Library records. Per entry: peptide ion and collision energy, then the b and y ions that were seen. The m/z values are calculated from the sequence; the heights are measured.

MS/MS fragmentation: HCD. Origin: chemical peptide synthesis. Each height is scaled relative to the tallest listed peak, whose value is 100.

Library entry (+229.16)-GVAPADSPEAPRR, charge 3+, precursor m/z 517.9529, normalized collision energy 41
175.119 33 y1+
214.640 5 y3++
250.159 28 y4++
287.192 14 b1+
314.680 2 y5++
363.206 21 y6++
386.260 42 b2+
406.722 50 y7++
428.273 8 y3+
457.297 100 b3+
464.236 1 y8++
499.310 9 y4+
548.281 5 y10++
554.350 3 b4+
583.799 3 y11++
625.387 12 b5+
628.353 5 y5+
689.370 1 b12++
725.405 7 y6+
740.414 39 b6+
812.437 5 y7+
827.446 6 b7+
927.464 1 y8+
1053.541 1 b9+
1095.554 2 y10+

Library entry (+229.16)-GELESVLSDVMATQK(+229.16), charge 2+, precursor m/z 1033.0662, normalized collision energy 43
287.192 21 b1+
376.276 52 y1+
416.234 100 b2+
504.334 27 y2+
529.318 44 b3+
605.382 30 y3+
658.361 78 b4+
676.419 25 y4+
745.393 94 b5+
807.460 17 y5+
844.461 52 b6+
906.528 12 y6+
957.545 20 b7+
1021.555 5 y7+
1044.578 5 b8+
1159.604 50 b9+
1221.671 7 y9+
1258.673 11 b10+

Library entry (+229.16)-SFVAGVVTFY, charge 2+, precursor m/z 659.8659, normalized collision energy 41
182.081 5 y1+
317.202 7 b1+
329.150 5 y2+
464.271 17 b2+
563.339 27 b3+
634.376 24 b4+
691.398 100 b5+
790.466 40 b6+
889.534 7 b7+
990.582 2 b8+